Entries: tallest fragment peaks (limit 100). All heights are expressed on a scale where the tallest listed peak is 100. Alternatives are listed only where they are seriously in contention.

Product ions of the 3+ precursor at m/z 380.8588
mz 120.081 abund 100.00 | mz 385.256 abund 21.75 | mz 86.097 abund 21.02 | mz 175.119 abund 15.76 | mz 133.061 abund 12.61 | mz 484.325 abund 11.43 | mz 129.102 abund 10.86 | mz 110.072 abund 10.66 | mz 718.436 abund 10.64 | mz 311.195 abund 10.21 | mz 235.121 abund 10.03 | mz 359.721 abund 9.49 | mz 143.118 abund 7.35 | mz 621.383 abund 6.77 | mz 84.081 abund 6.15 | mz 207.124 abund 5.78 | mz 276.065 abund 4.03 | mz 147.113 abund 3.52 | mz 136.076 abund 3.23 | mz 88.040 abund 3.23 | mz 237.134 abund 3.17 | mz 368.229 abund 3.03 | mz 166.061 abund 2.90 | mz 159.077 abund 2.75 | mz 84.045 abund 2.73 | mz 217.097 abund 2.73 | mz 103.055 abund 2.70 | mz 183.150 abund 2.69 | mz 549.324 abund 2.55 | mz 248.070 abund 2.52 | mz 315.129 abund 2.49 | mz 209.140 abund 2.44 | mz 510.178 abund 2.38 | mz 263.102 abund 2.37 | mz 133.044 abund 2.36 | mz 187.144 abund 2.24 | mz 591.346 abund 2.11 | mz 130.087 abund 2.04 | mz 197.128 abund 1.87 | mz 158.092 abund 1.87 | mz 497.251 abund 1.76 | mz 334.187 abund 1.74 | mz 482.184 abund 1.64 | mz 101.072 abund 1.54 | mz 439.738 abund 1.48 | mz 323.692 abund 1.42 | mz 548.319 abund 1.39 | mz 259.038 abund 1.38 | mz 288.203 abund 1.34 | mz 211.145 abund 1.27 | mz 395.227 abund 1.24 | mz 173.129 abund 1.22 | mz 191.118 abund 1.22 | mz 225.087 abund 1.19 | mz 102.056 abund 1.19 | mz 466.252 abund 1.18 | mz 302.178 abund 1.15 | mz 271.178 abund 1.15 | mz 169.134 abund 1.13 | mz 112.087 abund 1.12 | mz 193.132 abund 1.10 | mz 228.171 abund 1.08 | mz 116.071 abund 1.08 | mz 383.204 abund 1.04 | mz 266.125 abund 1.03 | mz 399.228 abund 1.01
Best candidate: FDC[Carbamidomethyl]PHVPLR (firm)
Calculated monoisotopic mass: 1139.5546 Da
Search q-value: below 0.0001
Organism: Phaeodactylum tricornutum
Matched peaks: 175.12 y1; 288.20 y2; 385.26 y3; 193.13 y3++; 484.33 y4; 621.38 y5; 311.20 y5++; 718.44 y6; 359.72 y6++; 439.74 y7++; 497.25 y8++; 263.10 b2; 158.09 y1-NH3; 271.18 y2-NH3; 368.23 y3-NH3; 169.13 internal VP-CO; 183.15 internal PL-CO; 197.13 internal VP; 207.12 internal PH-CO; 209.14 internal HV-CO; 211.15 internal PL; 235.12 internal PH; 237.13 internal HV; 248.07 internal DC[Carbamidomethyl]-CO; 276.07 internal DC[Carbamidomethyl]; 334.19 internal PHV; 510.18 internal DC[Carbamidomethyl]PH; 86.10 Imm-L/I; 88.04 Imm-D; 110.07 Imm-H; 112.09 Imm-R-NH3; 120.08 Imm-F; 133.04 Imm-C(cam)

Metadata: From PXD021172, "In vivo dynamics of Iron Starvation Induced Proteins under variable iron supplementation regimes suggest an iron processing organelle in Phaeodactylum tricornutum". Source organism: Phaeodactylum tricornutum. Sample conditions: material: cells. Enzyme: trypsin. Mass spectrometer used: Q Exactive Plus.